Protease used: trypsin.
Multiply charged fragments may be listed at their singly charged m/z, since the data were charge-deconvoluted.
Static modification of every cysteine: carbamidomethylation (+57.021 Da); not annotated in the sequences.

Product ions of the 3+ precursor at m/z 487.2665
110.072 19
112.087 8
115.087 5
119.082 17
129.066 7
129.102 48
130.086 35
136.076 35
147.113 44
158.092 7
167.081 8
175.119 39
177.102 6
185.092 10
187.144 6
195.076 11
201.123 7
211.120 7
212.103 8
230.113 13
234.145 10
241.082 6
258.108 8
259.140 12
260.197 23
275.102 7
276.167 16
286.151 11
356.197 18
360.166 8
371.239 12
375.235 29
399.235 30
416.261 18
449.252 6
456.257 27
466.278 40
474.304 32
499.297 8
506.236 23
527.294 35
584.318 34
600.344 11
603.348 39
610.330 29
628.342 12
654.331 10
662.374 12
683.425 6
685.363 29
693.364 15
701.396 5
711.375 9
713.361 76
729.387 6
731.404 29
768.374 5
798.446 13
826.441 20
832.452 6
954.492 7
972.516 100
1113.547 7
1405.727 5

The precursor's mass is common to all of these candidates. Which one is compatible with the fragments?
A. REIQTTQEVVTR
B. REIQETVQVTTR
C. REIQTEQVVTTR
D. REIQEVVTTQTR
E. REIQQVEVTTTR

Choice A (REIQTTQEVVTR). Count of matched b and y ions: 12 for A, 5 for B, 7 for C, 5 for D and 5 for E.

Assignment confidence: 99%
Peak assignments: 603.348 is y5; 175.119 is y1; 527.294 is b4; 474.304 is y4; 399.235 is b3; 731.404 is y6; 610.330 is b5-H2O; 375.235 is y3; 356.197 is b6-H2O²⁺; 276.167 is y2; 628.342 is b5; 371.239 is a3; 259.140 is y2-NH3; 286.151 is b2; 600.344 is a5; 711.375 is b6-H2O; 499.297 is a4; 112.087 is imm(R-NH3); 158.092 is y1-NH3; 729.387 is b6; 832.452 is y7; 701.396 is a6